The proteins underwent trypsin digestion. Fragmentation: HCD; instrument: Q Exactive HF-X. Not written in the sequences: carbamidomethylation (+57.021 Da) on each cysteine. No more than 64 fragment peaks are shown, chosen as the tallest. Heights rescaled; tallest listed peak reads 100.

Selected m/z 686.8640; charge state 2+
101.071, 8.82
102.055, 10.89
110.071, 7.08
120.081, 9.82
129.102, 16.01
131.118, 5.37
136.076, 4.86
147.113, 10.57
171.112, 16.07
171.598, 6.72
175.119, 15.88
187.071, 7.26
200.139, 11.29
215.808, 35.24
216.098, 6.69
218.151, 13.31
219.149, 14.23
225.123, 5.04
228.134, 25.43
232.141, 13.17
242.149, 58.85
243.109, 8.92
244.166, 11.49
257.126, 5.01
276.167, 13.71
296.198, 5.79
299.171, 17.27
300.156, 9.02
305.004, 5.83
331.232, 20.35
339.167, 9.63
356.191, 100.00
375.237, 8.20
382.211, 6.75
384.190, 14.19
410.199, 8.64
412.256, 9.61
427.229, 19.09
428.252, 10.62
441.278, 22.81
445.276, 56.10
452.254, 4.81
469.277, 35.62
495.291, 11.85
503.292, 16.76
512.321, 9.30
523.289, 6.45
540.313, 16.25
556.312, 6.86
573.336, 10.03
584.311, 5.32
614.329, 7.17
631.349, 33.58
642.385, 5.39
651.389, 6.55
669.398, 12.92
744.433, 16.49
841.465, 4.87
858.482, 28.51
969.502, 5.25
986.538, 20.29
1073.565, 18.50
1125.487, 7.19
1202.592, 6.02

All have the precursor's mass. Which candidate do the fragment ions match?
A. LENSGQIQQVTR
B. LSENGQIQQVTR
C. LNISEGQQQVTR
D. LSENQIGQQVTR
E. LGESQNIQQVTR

The answer is E.

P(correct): 0.99
Annotated peaks:
int QNI	356.191
int IQQV	469.277
y5	631.349
y7	858.482
y8	986.538
y9	1073.565
y4	503.292
y6	744.433
b2	171.112
y1	175.119
y2	276.167
immonium E	102.055
b3	300.156
immonium Q	101.071
y3	375.237
y5-17	614.329
y10	1202.592
y8-17	969.502
y7-17	841.465